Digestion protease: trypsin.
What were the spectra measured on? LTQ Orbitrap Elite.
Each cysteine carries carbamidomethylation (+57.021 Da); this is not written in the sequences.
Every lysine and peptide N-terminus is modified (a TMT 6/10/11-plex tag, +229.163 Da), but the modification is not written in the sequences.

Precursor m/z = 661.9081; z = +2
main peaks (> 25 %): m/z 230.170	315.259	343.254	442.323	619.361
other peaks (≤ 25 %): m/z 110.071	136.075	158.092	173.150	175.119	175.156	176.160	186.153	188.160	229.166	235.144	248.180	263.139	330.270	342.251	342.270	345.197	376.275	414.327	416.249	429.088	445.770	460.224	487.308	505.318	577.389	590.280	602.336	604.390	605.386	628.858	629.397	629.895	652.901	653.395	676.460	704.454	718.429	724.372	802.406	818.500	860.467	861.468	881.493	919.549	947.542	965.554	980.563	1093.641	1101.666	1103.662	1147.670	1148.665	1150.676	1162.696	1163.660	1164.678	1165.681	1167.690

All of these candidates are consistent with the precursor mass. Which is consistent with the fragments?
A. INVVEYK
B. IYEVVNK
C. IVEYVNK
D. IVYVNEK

Option D.

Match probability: 0.99
Assignments: 376.275 y1, 505.318 y2, 619.361 y3, 718.429 y4, 881.493 y5, 980.563 y6, 343.254 b1, 442.323 b2, 605.386 b3, 704.454 b4, 818.500 b5, 947.542 b6, 487.308 y2-H2O, 602.336 y3-NH3, 315.259 a1, 414.327 a2, 577.389 a3, 676.460 a4, 919.549 a6, 652.901 precursor-H2O++, 653.395 precursor-NH3++, 235.144 VY-CO internal, 263.139 VY internal, 136.075 Imm-Y, 230.170 tag ion